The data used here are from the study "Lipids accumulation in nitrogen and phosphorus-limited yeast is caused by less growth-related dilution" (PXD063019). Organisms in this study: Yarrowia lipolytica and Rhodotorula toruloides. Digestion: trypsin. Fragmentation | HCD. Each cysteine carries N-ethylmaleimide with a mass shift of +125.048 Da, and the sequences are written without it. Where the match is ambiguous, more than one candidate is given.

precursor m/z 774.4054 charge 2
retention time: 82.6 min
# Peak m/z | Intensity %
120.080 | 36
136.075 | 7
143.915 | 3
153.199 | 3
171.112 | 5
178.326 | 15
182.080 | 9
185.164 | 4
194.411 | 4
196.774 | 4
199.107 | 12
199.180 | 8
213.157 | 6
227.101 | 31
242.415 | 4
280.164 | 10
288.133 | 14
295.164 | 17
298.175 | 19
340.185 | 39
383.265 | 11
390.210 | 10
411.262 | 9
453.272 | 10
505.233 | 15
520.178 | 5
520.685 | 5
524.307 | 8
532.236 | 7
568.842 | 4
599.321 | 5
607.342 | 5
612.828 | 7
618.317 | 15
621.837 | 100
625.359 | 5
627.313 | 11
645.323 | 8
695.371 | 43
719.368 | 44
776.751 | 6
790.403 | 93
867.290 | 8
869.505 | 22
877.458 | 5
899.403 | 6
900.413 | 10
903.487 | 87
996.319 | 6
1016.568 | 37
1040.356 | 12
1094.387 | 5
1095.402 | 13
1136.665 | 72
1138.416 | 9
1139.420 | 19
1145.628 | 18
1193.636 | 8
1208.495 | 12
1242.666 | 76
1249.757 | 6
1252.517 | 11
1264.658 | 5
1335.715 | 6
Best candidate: ASFPEIIATLDTNR (99%)
Mods: none | Formula: C68H110N18O23 | Calculated monoisotopic mass: 1546.7991 Da | Bonds covered: 9 of 13 | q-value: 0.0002 | Precursor neutral mass: 1546.796 Da | Residues the ladder does not order: A1-S2, P4-E5, T12-R14
Identified fragments:
390.210 → y3
505.233 → y4
618.317 → y5
719.368 → y6
790.403 → y7
903.487 → y8
1016.568 → y9
1242.666 → y11
621.837 → y11^2
695.371 → y12^2
532.236 → b5
645.323 → b6
612.828 → y11-H2O^2
288.133 → b3-H2O
627.313 → b6-H2O
199.107 → int(PE-CO)
227.101 → int(PE)
340.185 → int(PEI)
453.272 → int(PEII)
524.307 → int(PEIIA)
120.080 → Imm-F